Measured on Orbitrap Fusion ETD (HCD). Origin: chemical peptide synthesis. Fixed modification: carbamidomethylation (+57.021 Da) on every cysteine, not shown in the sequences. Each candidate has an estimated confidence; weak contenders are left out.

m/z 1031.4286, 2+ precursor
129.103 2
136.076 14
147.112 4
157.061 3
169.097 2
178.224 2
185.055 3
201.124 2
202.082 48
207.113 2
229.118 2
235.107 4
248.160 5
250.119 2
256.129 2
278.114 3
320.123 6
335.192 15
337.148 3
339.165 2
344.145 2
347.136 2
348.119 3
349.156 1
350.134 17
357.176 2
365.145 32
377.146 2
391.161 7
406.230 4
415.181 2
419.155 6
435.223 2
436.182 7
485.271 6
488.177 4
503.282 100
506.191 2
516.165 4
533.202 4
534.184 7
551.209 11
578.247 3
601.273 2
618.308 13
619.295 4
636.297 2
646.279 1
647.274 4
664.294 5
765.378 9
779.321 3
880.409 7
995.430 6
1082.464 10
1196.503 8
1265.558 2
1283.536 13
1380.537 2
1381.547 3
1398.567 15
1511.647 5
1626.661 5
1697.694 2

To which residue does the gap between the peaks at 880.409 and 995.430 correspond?
For a gap of 115.021, the match is aspartate (D), with residue mass 115.027.

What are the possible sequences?
SNYADLDSNSDDFDPASTK, probability 0.99

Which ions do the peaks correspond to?
129.103: y1-H2O, 136.076: immonium Y, 147.112: y1, 169.097: internal PA, 185.055: b2-NH3, 201.124: internal DL-CO, 202.082: b2, 207.113: internal YA-CO, 229.118: internal DL, 235.107: internal YA, 248.160: y2, 250.119: internal NY-CO, 256.129: internal PAS, 278.114: internal NY, 335.192: y3, 337.148: a3, 344.145: internal DLD, 347.136: b3-H2O, 348.119: b3-NH3, 349.156: internal NYA, 350.134: internal YAD, 357.176: internal PAST, 365.145: b3, 406.230: y4, 415.181: internal ADLD, 419.155: b4-NH3, 436.182: b4, 485.271: y5-H2O, 503.282: y5, 533.202: b5-H2O, 534.184: b5-NH3, 551.209: b5, 618.308: y6, 636.297: a6, 646.279: b6-H2O, 664.294: b6, 765.378: y7, 779.321: b7, 880.409: y8, 995.430: y9, 1082.464: y10, 1196.503: y11, 1283.536: y12, 1381.547: y13-NH3, 1398.567: y13, 1511.647: y14, 1626.661: y15

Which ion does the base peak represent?
The ion at m/z 503.282 is y5, corresponding to the last 5 residues (PASTK), charge 1+.

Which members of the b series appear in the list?
b2, b3, b4, b5, b6 and b7.